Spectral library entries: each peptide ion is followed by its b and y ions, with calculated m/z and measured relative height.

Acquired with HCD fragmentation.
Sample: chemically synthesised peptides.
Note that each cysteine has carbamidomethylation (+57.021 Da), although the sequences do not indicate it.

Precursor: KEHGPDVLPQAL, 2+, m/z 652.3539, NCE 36
132.102|0.25 "y1"
203.139|0.14 "y2"
258.145|0.04 "b2"
331.198|0.06 "y3"
382.190|0.06 "b7^2"
395.204|0.13 "b3"
428.250|0.39 "y4"
438.732|0.13 "b8^2"
452.225|0.05 "b4"
487.259|0.03 "b9^2"
541.334|0.04 "y5"
551.288|0.06 "b10^2"
664.305|0.14 "b6"
763.373|0.33 "b7"
876.457|1.00 "b8"
1101.569|0.09 "b10"

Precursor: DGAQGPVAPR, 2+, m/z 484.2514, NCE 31
173.056|0.28 "b2"
175.119|0.03 "y1"
244.093|0.20 "b3"
270.169|0.07 "y5^2"
272.172|0.19 "y2"
343.209|0.19 "y3"
372.151|0.03 "b4"
429.173|0.03 "b5"
442.277|0.03 "y4"
539.330|0.44 "y5"
596.352|1.00 "y6"
724.410|0.25 "y7"
795.447|0.02 "y8"

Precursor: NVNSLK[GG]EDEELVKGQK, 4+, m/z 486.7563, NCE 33
147.113|0.90 "y1"
187.124|0.12 "y5^3"
214.119|0.58 "b2"
230.648|0.06 "y4^2"
328.162|0.08 "b3"
332.193|0.86 "y3"
336.724|0.19 "y6^2"
401.245|0.26 "y7^2"
415.194|0.13 "b4"
450.233|0.10 "b7^2"
460.288|0.74 "y4"
465.766|0.19 "y8^2"
472.916|0.13 "y11^3"
523.280|0.78 "y9^2"
528.278|0.10 "b5"
538.277|0.30 "b13^3"
539.621|0.24 "y13^3"
559.356|0.69 "y5"
587.801|1.00 "y10^2"
672.440|0.46 "y6"
708.870|0.66 "y11^2"
765.412|0.20 "y12^2"
801.483|0.30 "y7"
808.928|0.28 "y13^2"
899.458|0.37 "b7"
930.525|0.18 "y8"
1045.552|0.19 "y9"
1174.595|0.12 "y10"

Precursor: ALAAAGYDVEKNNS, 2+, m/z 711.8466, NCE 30
106.050|0.01 "y1"
185.128|0.72 "b2"
220.093|0.08 "y2"
256.166|1.00 "b3"
327.203|0.53 "b4"
334.136|0.07 "y3"
398.240|0.17 "b5"
455.261|0.08 "b6"
462.231|0.32 "y4"
584.267|0.06 "y11^2"
591.273|0.24 "y5"
618.325|0.06 "b7"
619.786|0.02 "y12^2"
659.325|0.05 "b13^2"
676.328|0.02 "y13^2"
690.342|0.13 "y6"
733.352|0.05 "b8"
805.369|0.20 "y7"
832.420|0.03 "b9"
968.432|0.14 "y8"
1025.453|0.44 "y9"
1089.557|0.08 "b11"
1096.491|0.28 "y10"
1167.528|0.18 "y11"
1203.600|0.07 "b12"
1238.565|0.14 "y12"

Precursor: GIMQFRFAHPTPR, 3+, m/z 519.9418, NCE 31
171.113|0.12 "b2"
175.119|0.07 "y1"
235.640|0.22 "y4^2"
272.172|0.08 "y2"
304.169|0.07 "y5^2"
373.219|0.03 "y3"
470.272|0.72 "y4"
491.272|0.04 "y8^2"
544.777|0.10 "b9^2"
564.807|0.21 "y9^2"
607.331|0.07 "y5"
628.836|0.39 "y10^2"
678.368|0.01 "y6"
694.356|1.00 "y11^2"
733.381|0.03 "b6"
825.437|0.01 "y7"
880.450|0.02 "b7"
951.487|0.23 "b8"
1088.546|0.07 "b9"

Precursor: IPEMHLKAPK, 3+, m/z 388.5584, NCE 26
147.113|0.04 "y1"
244.166|0.15 "y2"
278.694|0.02 "y5^2"
315.203|0.08 "y3"
347.224|0.03 "y6^2"
412.744|0.07 "y7^2"
443.298|0.05 "y4"
477.265|0.10 "y8^2"
525.792|1.00 "y9^2"
556.382|0.06 "y5"
608.286|0.05 "b5"
693.441|0.07 "y6"
824.481|0.09 "y7"
953.524|0.03 "y8"

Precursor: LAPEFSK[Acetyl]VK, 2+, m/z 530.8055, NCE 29
147.113|0.02 "y1"
185.128|0.05 "b2"
438.745|1.00 "y7^2"
474.263|0.03 "y8^2"
503.319|0.03 "y4"
650.387|0.16 "y5"
779.430|0.08 "y6"
876.483|0.14 "y7"
947.520|0.01 "y8"